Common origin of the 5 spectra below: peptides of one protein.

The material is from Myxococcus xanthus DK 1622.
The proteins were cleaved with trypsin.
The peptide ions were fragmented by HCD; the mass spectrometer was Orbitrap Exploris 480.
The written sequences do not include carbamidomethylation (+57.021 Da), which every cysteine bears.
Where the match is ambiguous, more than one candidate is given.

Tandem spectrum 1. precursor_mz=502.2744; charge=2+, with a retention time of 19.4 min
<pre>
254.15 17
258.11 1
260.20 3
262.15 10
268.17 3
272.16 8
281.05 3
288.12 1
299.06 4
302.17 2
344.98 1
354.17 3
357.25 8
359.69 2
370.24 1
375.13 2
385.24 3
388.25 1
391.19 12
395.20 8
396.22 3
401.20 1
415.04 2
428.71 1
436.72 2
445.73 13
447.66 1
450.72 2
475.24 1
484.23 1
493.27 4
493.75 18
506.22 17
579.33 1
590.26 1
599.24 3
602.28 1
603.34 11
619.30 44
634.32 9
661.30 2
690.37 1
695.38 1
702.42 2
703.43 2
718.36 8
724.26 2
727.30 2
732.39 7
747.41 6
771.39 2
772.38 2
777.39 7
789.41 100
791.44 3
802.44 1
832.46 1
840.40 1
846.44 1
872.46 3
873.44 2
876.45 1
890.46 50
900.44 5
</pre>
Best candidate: ITGILDESR
ID confidence: 99%
Annotated peaks: y2+ at 262.15; y3+ at 391.19; y4+ at 506.22; y5+ at 619.30; y6+ at 732.39; y7+ at 789.41; y8+ at 890.46; y8++ at 445.73; b3+ at 272.16; b4+ at 385.24; y5-NH3+ at 602.28; y7-H2O+ at 771.39; y7-NH3+ at 772.38; y8-NH3+ at 873.44; y8-H2O++ at 436.72; b3-H2O+ at 254.15; a4+ at 357.25; precursor-H2O++ at 493.27
Probably co-isolated: QELMDQLK (2+, m/z 502.76): b2+ at 258.11; y2+ at 260.20; y3+ at 388.25; y5+ at 634.32; y6+ at 747.41; y7+ at 876.45

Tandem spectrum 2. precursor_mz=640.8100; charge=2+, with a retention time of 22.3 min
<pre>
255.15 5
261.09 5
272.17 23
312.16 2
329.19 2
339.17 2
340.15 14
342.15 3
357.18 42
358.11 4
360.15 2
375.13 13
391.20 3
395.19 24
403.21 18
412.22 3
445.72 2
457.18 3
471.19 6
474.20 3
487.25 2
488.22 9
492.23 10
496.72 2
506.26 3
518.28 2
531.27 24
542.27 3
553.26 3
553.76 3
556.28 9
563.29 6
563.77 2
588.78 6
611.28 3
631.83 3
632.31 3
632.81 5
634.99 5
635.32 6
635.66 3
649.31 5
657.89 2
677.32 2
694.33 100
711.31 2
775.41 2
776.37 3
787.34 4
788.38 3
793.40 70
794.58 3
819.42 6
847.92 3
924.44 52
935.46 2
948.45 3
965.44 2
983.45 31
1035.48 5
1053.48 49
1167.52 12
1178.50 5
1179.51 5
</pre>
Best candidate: LNEMVYQMPR
ID confidence: 99%
Annotated peaks: y2+ at 272.17; y3+ at 403.21; y4+ at 531.27; y5+ at 694.33; y6+ at 793.40; y7+ at 924.44; y8+ at 1053.48; y9+ at 1167.52; b3+ at 357.18; b4+ at 488.22; y2-NH3+ at 255.15; y6-NH3+ at 776.37; y8-H2O+ at 1035.48; b3-H2O+ at 339.17; b3-NH3+ at 340.15; b4-NH3+ at 471.19; int(EM) at 261.09; int(NEM) at 375.13; int(VYQ) at 391.20; int(NEMV) at 474.20

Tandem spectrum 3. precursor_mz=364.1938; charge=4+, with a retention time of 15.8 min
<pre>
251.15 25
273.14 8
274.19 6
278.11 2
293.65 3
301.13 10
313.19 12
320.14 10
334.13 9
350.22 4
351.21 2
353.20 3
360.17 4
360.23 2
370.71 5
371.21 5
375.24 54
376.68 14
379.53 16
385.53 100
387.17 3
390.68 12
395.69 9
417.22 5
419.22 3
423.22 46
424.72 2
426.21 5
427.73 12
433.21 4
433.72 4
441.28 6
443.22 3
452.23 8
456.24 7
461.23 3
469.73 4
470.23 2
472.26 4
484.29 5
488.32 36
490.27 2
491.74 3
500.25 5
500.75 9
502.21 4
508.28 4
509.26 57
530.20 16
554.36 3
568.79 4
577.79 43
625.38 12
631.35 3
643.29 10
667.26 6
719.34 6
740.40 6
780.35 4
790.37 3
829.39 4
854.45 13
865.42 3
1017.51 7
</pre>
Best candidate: SVIHYNDHITVR
ID confidence: 99%
Annotated peaks: y2+ at 274.19; y3+ at 375.24; y4+ at 488.32; y5+ at 625.38; y5++ at 313.19; y6+ at 740.40; y6++ at 370.71; y7+ at 854.45; y7++ at 427.73; y8+ at 1017.51; y8++ at 509.26; y9++ at 577.79; y9+++ at 385.53; y10+++ at 423.22; y11+++ at 456.24; b7+ at 829.39; y7-NH3++ at 419.22; y8-H2O++ at 500.25; y8-NH3++ at 500.75; y9-H2O++ at 568.79; int(IH) at 251.15; int(HY-CO) at 273.14; int(YN) at 278.11; int(HY) at 301.13; int(VIH) at 350.22; int(HYND) at 530.20
Probably co-isolated: KLQALLADEDGRK (4+, m/z 364.96): y3+ at 360.23; b4+ at 441.28; b5+ at 554.36; y6+ at 719.34; y7+ at 790.37

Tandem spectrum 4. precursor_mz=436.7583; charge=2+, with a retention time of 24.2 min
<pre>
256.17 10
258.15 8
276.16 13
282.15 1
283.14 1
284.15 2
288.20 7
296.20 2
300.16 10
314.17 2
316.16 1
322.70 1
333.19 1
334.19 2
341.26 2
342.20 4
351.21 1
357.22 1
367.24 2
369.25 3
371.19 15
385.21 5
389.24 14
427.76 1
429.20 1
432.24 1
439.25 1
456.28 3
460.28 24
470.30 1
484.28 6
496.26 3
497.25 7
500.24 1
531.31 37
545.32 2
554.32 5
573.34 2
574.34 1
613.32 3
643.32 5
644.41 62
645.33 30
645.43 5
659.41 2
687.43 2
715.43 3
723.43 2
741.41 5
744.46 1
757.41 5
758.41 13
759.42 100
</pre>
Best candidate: IDLAALEK
ID confidence: 99%
Annotated peaks: y2+ at 276.16; y3+ at 389.24; y4+ at 460.28; y5+ at 531.31; y6++ at 322.70; y7+ at 759.42; b3+ at 342.20; b5+ at 484.28; y2-H2O+ at 258.15; y7-H2O+ at 741.41; a5+ at 456.28; precursor-H2O++ at 427.76; int(LAA) at 256.17; int(DLA) at 300.16; int(ALE) at 314.17; int(LAAL) at 369.25; int(DLAA) at 371.19; int(AALE) at 385.21

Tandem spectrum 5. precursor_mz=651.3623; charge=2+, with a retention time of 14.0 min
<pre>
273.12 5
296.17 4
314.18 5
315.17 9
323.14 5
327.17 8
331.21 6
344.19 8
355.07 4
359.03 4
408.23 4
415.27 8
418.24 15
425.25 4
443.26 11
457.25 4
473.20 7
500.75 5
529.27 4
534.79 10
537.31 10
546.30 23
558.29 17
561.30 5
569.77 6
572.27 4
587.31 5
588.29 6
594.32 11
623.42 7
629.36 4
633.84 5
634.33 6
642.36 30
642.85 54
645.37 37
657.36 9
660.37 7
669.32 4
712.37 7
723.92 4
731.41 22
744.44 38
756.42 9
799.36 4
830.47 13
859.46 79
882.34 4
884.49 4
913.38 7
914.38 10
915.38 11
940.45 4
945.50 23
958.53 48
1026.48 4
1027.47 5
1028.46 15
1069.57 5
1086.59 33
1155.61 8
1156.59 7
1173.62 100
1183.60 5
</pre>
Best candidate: KSQVDVVQSVGR
ID confidence: 99%
Annotated peaks: y3+ at 331.21; y4+ at 418.24; y5+ at 546.30; y6+ at 645.37; y7+ at 744.44; y8+ at 859.46; y9+ at 958.53; y10+ at 1086.59; y11+ at 1173.62; y11++ at 587.31; b3+ at 344.19; b4+ at 443.26; b5+ at 558.29; b6+ at 657.36; b7+ at 756.42; b8+ at 884.49; y3-NH3+ at 314.18; y5-NH3+ at 529.27; y10-NH3+ at 1069.57; y10-H2O++ at 534.79; y11-H2O+ at 1155.61; y11-NH3+ at 1156.59; b3-NH3+ at 327.17; b4-H2O+ at 425.25; a4+ at 415.27; precursor-H2O++ at 642.36; precursor-NH3++ at 642.85; int(SQV) at 315.17

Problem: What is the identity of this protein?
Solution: Restriction/modification enzyme (MXAN_1808, Q1DBB9).